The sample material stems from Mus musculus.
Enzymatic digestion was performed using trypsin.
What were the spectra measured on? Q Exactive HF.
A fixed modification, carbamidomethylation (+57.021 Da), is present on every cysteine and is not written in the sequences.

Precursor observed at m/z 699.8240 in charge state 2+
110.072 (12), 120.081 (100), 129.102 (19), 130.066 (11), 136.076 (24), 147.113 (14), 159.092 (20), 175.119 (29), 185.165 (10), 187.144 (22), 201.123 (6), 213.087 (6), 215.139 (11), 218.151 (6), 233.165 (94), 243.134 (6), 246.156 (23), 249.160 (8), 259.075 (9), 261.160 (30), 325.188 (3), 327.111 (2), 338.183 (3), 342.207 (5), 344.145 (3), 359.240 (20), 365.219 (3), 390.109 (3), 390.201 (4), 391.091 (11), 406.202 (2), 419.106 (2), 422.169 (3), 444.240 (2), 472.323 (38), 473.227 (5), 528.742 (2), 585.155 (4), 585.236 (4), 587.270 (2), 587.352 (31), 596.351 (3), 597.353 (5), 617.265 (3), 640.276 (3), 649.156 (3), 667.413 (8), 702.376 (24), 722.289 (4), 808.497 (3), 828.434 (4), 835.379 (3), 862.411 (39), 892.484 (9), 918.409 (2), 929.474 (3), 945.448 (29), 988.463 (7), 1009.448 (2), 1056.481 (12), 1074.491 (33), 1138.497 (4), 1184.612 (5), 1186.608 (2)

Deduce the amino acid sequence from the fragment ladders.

Precursor: m/z 699.8240; charge: 2+; neutral mass: 1397.633 Da.

Reading from the C-terminal end, the y series starts at water plus a proton (19.018):
y1 175.119: +156.101 = R
y2 246.156: +71.037 = A
y3 359.240: +113.084 = L/I
y4 472.323: +113.083 = L/I
y5 587.352: +115.029 = D
y6 702.376: +115.024 = D
y7 862.411: +160.035 = C(+57.02)
y8 1009.448: +147.037 = M(+15.99)
y9 1138.497: +129.049 = E
Difference between MH+ and the last y ion: 260.14 = a gap, perhaps F + L/I

The b ions, taken from the N-terminus, build up from a proton (1.007):
b2 261.160: +260.153 = a gap, perhaps F + L/I
b3 390.201: +129.041 = E

Result: [260.153]EM[+15.9949]CDDLLAR, incomplete where a mass is shown. Mass does not tell L from I, so L stands for either.

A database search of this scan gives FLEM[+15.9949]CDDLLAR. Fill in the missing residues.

FL accounts for the 260.153 gap (calc. 260.152).
The whole peptide comes to 1397.632 Da, against 1397.633 measured.

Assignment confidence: 99%
Annotation: 175.119: y1 | 246.156: y2 | 359.240: y3 | 472.323: y4 | 587.352: y5 | 702.376: y6 | 862.411: y7 | 1009.448: y8 | 1138.497: y9 | 261.160: b2 | 390.201: b3 | 945.448: y8-CH4SO | 1074.491: y9-CH4SO | 233.165: a2 | 215.139: internal LE-CO | 243.134: internal LE | 344.145: internal DDL | 391.091: internal CDD | 120.081: imm. F